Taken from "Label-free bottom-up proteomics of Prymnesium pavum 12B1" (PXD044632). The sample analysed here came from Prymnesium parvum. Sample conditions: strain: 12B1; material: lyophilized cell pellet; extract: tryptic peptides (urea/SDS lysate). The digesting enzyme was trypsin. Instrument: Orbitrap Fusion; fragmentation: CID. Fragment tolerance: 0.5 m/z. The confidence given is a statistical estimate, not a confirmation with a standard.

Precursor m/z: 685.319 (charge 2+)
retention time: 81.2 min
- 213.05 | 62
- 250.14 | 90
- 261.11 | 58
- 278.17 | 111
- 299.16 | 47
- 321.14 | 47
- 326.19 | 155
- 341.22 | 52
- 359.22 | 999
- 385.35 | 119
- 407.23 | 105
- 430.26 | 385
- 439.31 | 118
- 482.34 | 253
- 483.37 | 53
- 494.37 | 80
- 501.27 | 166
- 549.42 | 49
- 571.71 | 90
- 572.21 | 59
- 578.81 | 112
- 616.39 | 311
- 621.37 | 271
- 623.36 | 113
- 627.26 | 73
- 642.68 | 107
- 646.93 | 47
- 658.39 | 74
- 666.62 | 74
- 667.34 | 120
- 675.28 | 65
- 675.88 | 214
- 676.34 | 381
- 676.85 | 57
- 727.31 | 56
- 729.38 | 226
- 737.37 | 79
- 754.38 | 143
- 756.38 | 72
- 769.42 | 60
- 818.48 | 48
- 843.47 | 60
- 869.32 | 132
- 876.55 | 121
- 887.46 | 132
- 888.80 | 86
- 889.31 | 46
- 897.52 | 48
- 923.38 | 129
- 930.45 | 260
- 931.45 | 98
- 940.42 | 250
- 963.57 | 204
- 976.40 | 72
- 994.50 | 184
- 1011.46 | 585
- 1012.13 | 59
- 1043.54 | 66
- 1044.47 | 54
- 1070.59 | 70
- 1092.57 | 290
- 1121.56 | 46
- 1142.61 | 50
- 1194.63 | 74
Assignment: NYESFLDAAPSR
Probability correct: 99%
Elemental formula: C60H88N16O21; Theoretical neutral mass: 1368.6310 Da; Intensity explained: 61%; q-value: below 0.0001; Neutral mass: 1368.623 Da; Order not fixed by the main ion series: N1-Y2, P10-R12
Explained peaks:
a_2: 250.14
b_2-17: 261.11
b_2: 278.17
y_3-18: 341.22
y_3: 359.22
b_3: 407.23
y_4: 430.26
y_9^2: 482.34
b_4: 494.37
y_5: 501.27
y_6: 616.39
b_5-18: 623.36
precursor-18^2: 676.34
y_7: 729.38
b_6-17: 737.37
b_6: 754.38
b_7: 869.32
y_8: 876.55
b_8-17: 923.38
b_8: 940.42
y_9: 963.57
b_9-17: 994.50
b_9: 1011.46
y_10: 1092.57